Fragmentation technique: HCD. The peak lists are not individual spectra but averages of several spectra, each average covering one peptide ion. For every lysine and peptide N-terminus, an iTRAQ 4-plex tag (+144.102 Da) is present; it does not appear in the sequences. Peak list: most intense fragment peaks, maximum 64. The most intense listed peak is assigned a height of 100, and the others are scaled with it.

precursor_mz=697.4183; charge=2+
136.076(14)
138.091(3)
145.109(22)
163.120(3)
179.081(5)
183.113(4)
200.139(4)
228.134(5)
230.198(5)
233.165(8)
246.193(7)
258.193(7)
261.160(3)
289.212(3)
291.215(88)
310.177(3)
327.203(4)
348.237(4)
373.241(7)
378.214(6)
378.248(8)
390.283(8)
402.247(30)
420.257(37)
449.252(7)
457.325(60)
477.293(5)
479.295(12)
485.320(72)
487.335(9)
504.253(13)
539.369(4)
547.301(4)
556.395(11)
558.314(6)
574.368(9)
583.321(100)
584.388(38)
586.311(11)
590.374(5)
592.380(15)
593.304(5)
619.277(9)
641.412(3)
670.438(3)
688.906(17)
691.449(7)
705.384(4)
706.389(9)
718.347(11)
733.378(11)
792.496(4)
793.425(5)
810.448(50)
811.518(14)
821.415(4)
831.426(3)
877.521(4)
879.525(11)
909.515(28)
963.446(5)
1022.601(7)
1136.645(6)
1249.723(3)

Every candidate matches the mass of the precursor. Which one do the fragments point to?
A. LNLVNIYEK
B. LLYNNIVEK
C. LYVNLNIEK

Option A. Looking at matched b and y ions, we get 11 for A, 4 for B and 4 for C.

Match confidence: 99%
Ions assigned:
- 136.08: immonium Y
- 145.11: cleaved tag
- 200.14: int(NL-CO)
- 228.13: int(NL)
- 230.20: a1
- 258.19: b1
- 291.22: y1
- 327.20: int(NLV)
- 402.25: y2-H2O
- 420.26: y2
- 457.33: a3
- 485.32: b3
- 556.40: a4
- 583.32: y3
- 584.39: b4
- 688.91: precursor-NH3 2+
- 793.43: y5-NH3
- 810.45: y5
- 811.52: b6
- 909.52: y6
- 1022.60: y7
- 1136.65: y8